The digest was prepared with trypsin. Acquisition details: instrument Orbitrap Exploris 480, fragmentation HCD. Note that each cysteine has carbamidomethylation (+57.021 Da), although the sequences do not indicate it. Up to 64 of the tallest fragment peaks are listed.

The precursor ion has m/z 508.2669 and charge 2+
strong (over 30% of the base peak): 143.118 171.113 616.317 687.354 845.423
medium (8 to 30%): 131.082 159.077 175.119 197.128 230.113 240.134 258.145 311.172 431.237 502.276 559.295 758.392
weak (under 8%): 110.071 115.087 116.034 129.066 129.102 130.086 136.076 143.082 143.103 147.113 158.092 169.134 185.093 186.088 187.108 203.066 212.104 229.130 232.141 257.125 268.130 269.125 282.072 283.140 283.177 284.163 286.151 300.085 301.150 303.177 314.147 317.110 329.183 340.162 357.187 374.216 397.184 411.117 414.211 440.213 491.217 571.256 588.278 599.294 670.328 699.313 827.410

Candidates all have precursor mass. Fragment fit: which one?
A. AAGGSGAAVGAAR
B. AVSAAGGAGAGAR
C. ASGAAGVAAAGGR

It is B, AVSAAGGAGAGAR. Ion types: b and y; matched: 4 for A, 13 for B and 5 for C.

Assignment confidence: near certain
Assignments: {"616.317": "y8+", "143.118": "a2+", "845.423": "y11+", "687.354": "y9+", "171.113": "b2+", "159.077": "int SA", "758.392": "y10+", "559.295": "y7+", "240.134": "b3-H2O+", "431.237": "y5+", "131.082": "int SA-CO", "175.119": "y1+", "258.145": "b3+", "311.172": "b4-H2O+", "230.113": "int SAA", "502.276": "y6+", "286.151": "y3-NH3+", "414.211": "y5-NH3+", "303.177": "y3+", "329.183": "b4+", "143.082": "int AA", "158.092": "y1-NH3+", "827.410": "y11-H2O+", "229.130": "y2-NH3+", "129.066": "int AG", "115.087": "int AA-CO", "599.294": "y8-NH3+", "257.125": "int AAGG", "212.104": "int SAA-H2O", "374.216": "y4+", "670.328": "y9-NH3+", "357.187": "y4-NH3+", "186.088": "int AGG", "187.108": "int VS"}